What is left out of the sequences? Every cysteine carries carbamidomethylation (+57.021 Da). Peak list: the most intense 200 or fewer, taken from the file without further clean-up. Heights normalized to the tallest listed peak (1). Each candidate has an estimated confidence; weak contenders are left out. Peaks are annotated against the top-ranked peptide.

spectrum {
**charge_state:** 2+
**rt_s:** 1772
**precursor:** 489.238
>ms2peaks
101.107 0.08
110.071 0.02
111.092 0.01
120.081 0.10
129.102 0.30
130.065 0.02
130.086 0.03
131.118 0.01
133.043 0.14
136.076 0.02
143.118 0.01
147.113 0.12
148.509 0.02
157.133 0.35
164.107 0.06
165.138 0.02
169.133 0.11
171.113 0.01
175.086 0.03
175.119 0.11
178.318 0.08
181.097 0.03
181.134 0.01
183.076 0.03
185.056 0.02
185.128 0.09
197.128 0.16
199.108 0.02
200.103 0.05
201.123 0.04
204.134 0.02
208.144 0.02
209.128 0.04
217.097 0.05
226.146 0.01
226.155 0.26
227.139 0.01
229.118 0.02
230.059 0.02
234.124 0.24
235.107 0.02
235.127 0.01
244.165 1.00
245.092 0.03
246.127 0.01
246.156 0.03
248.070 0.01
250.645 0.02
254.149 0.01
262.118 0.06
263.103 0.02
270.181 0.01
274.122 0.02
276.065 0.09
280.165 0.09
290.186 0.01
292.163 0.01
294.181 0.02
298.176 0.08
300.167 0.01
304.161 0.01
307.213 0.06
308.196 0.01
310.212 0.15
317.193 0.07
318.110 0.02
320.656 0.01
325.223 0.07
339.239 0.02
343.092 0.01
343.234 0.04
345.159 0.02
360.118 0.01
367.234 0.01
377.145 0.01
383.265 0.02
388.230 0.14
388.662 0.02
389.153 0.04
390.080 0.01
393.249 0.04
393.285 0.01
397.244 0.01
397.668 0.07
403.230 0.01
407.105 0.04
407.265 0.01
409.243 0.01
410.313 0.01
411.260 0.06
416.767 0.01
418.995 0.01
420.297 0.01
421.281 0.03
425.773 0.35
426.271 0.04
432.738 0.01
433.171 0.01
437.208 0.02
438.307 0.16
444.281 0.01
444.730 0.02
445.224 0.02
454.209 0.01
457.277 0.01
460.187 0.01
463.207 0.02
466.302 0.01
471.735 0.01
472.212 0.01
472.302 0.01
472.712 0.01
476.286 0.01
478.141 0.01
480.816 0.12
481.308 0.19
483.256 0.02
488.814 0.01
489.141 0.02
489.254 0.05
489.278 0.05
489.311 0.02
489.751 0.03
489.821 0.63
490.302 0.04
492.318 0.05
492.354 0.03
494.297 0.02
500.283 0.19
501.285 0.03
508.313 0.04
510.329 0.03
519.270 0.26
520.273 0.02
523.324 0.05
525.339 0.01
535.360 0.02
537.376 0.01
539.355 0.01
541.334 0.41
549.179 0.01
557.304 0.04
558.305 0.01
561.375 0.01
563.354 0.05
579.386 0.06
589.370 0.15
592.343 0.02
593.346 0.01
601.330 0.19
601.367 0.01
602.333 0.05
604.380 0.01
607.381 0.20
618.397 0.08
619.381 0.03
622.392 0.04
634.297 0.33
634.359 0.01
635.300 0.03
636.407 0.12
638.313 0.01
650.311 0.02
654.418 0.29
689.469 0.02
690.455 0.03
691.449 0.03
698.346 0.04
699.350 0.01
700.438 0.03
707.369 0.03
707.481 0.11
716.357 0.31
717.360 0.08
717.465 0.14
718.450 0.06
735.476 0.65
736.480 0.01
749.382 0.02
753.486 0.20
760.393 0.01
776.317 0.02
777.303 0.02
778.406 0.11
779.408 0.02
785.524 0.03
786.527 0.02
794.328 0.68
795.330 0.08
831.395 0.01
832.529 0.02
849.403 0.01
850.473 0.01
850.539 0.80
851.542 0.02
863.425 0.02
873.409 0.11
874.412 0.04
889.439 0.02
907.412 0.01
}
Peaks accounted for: 120.081 imm(F); 175.119 y1; 234.124 a2; 235.127 a2 iso1; 245.092 b2-NH3; 250.645 y4++; 262.118 b2; 292.163 y5-H2O++; 304.161 y2; 360.118 b3-NH3; 377.145 b3; 403.230 y3; 460.187 b4-H2O; 483.256 y4-NH3; 500.283 y4; 501.285 y4 iso1; 601.330 y5; 602.333 y5 iso1; 698.346 y6-H2O; 699.350 y6-H2O iso1; 716.357 y6; 717.360 y6 iso1; 863.425 y7
Proposed peptide: NFDTPVER
P(correct): 0.90
Modified residues: none; Molecular formula: C42H64N12O15; Calculated monoisotopic mass: 976.4614 Da; Share of listed intensity explained: 11%; Cleavages seen: 7 of 7; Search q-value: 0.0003; Neutral mass: 976.461 Da; Residues the ladder does not order: none
Probable second peptide in the scan: KPVLPTVPK [z=2] - 147.113 y1; 226.155 b2; 244.165 y2; 325.223 b3; 343.234 y3; 438.307 b4; 444.281 y4; 535.360 b5; 541.334 y5; 636.407 b6; 654.418 y6; 735.476 b7; 753.486 y7; 832.529 b8; 850.539 y8

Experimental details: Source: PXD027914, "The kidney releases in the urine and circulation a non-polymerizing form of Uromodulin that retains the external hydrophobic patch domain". The sample: organism: Homo sapiens; method: Orbitrap Fusion Lumos, trypsin digest, EThcD. Proteolysis was carried out with trypsin. Fragmentation mode: HCD.